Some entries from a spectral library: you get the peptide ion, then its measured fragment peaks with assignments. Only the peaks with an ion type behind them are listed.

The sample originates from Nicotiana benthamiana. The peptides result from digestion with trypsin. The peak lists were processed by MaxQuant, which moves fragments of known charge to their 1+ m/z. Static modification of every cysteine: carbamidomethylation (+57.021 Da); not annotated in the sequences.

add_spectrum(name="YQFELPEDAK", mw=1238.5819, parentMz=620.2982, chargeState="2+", Mz=[136.076, 948.468, 559.272, 292.129, 672.357, 275.103, 801.399, 342.129, 218.150, 1059.499, 333.177, 277.118, 120.081, 413.167, 129.102, 147.113, 1058.516, 541.262, 102.055, 783.387, 390.202, 455.213, 264.134, 439.198, 227.102, 130.086, 249.123, 654.345, 568.240, 200.139, 101.071, 211.144, 405.177, 462.220, 243.134], I=[100, 56, 55, 41, 19, 15, 13, 13, 11, 8, 8, 7, 7, 7, 6, 5, 5, 4, 4, 4, 4, 3, 3, 3, 2, 2, 2, 1, 1, 1, 1, 1, 1, 1, 1], annotation=["immonium Y", "y8", "y5", "b2", "y6", "b2-NH3", "y7", "int. PED", "y2", "y9-NH3", "y3", "int. FE", "immonium F", "int. PEDA", "y1-H2O", "y1", "y9-H2O", "y5-H2O", "immonium E", "y7-H2O", "int. FEL", "int. LPED", "a2", "b3", "int. PE", "y1-NH3", "int. FE-CO", "y6-H2O", "b4", "y2-H2O", "immonium Q", "int. LP", "int. QFE", "y4", "int. EL"])
Probability: 99%

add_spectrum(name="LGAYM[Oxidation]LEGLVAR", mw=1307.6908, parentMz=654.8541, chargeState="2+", Mz=[757.457, 136.076, 644.373, 515.330, 904.492, 171.113, 242.150, 840.494, 246.156, 175.119, 1067.556, 1003.558, 488.251, 345.224, 143.118, 1063.557, 1308.697, 1138.583, 1195.614, 552.250, 292.129, 102.055, 439.164, 158.092, 382.143, 1131.614, 524.254], I=[100, 83, 68, 58, 52, 40, 37, 34, 34, 25, 22, 16, 15, 14, 12, 11, 9, 8, 7, 7, 7, 7, 6, 6, 6, 5, 5], annotation=["y7", "immonium Y", "y6", "y5", "y8", "b2", "b3", "y8-CH4SO", "y2", "y1", "y9", "y9-CH4SO", "b5-CH4SO", "y3", "a2", "b10", "precursor", "y10", "y11", "b5", "int. GAY", "immonium E", "int. GAYM[Oxidation]", "y1-NH3", "int. AYM[Oxidation]", "y11-CH4SO", "a5"])
Probability: 99%

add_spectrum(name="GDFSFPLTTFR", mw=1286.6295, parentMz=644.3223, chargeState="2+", Mz=[734.420, 120.081, 881.488, 968.520, 389.145, 175.119, 320.124, 407.156, 524.283, 235.108, 207.113, 211.144, 183.149, 217.097, 637.367, 717.393, 173.056, 536.215, 423.234, 245.128, 215.139, 322.188, 302.113, 441.248, 145.061, 217.133], I=[100, 55, 16, 16, 11, 7, 7, 6, 5, 5, 4, 4, 4, 4, 4, 3, 3, 2, 2, 2, 2, 1, 1, 1, 1, 1], annotation=["y6", "immonium F", "y7", "y8", "b4-H2O", "y1", "b3", "b4", "y4", "int. FS", "int. FS-CO", "int. PL", "int. PL-CO", "int. FS-H2O", "y5", "y6-NH3", "b2", "b5-H2O", "y3", "int. FP", "int. LT", "y2", "b3-H2O", "y7²⁺", "a2", "int. FP-CO"])
Probability: 99%

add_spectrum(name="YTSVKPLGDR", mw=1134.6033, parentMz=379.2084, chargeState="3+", Mz=[136.076, 557.304, 685.399, 237.123, 175.119, 159.113, 347.167, 972.547, 460.251, 265.118, 871.500, 228.171, 784.467, 189.087, 187.108, 161.092, 539.293, 247.108, 383.192, 171.077, 334.140], I=[100, 90, 20, 15, 13, 9, 7, 7, 5, 4, 4, 3, 3, 3, 2, 2, 2, 2, 1, 1, 1], annotation=["immonium Y", "y5", "y6", "a2", "y1", "int. SV-CO", "y3", "y9", "y4", "b2", "y8", "int. VK", "y7", "int. TS", "int. SV", "int. TS-CO", "y5-H2O", "b2-H2O", "int. PLGD", "int. TS-H2O", "b3-H2O"])
Probability: 99%

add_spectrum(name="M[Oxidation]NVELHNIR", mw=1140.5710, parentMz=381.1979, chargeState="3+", Mz=[539.305, 402.246, 652.389, 110.072, 763.421, 781.432, 175.119, 288.203, 186.124, 385.219, 102.055, 229.118, 880.500, 473.171, 214.119, 198.087, 201.124, 262.086, 426.199, 251.150, 344.127, 297.156, 977.517, 245.059, 361.154, 200.139, 228.134, 586.254, 343.160, 539.283, 112.087, 158.093, 522.278, 223.155], I=[100, 82, 62, 61, 37, 32, 25, 21, 15, 10, 10, 9, 8, 7, 7, 7, 7, 6, 6, 5, 5, 5, 5, 5, 4, 4, 3, 3, 3, 2, 2, 2, 2, 2], annotation=["y4", "y3", "y5", "immonium H", "y6-H2O", "y6", "y1", "y2", "int. NV-CO", "y3-NH3", "immonium E", "int. VE", "y7", "b4-NH3", "int. NV", "b2-CH4SO", "int. VE-CO", "b2", "b4-CH4SO", "int. LH", "b3-NH3", "b3-CH4SO", "y8-NH3", "b2-NH3", "b3", "int. NI-CO", "int. NI", "b5-NH3", "int. NVE", "b5-CH4SO", "immonium R-NH3", "y1-NH3", "y4-NH3", "int. LH-CO"])
Probability: 99%

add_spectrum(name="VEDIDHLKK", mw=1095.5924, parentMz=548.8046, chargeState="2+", Mz=[868.489, 201.123, 997.532, 229.118, 147.113, 129.102, 1096.602, 344.145, 979.520, 110.072, 525.351, 130.086, 640.378, 753.462, 822.404, 275.208, 481.204, 709.315, 102.055, 850.477, 366.177, 950.496, 388.292, 253.093, 251.150, 572.256, 245.077, 794.404, 681.320, 479.261, 494.272, 242.186, 379.245, 507.340, 622.367, 377.234, 223.156], I=[100, 94, 53, 45, 37, 35, 32, 29, 24, 24, 24, 24, 24, 22, 18, 12, 11, 11, 9, 9, 9, 8, 7, 4, 4, 3, 3, 3, 3, 3, 3, 2, 2, 2, 2, 2, 2], annotation=["y7", "a2", "y8", "b2", "y1", "y1-H2O", "precursor", "b3", "y8-H2O", "immonium H", "y4", "y1-NH3", "y5", "y6", "b7", "y2", "int. DIDH", "b6", "immonium E", "y7-H2O", "int. IDH", "b8", "y3", "int. DH", "int. HL", "b5", "int. ED", "a7", "a6", "int. IDHL", "int. DHLK", "int. LK", "int. HLK", "y4-H2O", "y5-H2O", "y6²⁺", "int. HL-CO"])
Probability: 99%